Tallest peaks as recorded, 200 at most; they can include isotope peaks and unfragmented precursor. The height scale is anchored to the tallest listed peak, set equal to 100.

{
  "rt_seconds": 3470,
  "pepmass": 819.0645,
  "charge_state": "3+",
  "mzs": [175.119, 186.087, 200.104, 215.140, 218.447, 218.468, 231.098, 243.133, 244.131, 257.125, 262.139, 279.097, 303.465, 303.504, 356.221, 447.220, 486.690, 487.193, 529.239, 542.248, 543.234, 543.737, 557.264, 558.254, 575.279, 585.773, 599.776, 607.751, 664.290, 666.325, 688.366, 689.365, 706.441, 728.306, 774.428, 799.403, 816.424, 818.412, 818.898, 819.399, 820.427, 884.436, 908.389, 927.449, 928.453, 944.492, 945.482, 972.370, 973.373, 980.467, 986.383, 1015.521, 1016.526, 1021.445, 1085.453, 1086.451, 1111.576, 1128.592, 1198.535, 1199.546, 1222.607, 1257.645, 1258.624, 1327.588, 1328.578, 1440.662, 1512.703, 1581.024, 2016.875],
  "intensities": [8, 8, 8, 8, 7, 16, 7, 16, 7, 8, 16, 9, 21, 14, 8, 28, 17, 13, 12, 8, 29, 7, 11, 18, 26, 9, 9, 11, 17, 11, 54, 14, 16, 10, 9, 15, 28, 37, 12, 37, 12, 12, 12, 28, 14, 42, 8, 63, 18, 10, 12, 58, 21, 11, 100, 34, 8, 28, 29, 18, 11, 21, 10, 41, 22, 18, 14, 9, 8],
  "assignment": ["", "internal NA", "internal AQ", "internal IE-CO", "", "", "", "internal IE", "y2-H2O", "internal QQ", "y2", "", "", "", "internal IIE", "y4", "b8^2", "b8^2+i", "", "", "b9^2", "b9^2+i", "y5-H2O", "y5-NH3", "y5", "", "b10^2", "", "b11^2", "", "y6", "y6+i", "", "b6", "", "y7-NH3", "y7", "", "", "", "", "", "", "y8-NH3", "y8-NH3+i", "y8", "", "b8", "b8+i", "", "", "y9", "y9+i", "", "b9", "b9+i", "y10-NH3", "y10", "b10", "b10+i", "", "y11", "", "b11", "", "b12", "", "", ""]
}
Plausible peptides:
#1 VSM[+15.9949]HQEEDIIELAQQIQNADK (confidence 99%)
PTMs: oxidation on M3 | Matched intensity: 70% | Cleavages seen: 12 of 20 | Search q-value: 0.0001 | Measured neutral mass: 2454.172 Da | Order not shown by the fragments: V1-E6, E7-D8, N18-A19, D20-K21

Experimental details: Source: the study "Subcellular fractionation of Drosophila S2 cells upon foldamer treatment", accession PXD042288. The biological source of the sample is Drosophila melanogaster. The sample: material: cultured cells; medium: Schneider's Drosophila medium; time: 48 h. Proteolysis was carried out with trypsin. For these measurements the instrument was Q Exactive HF and fragmentation was done by HCD.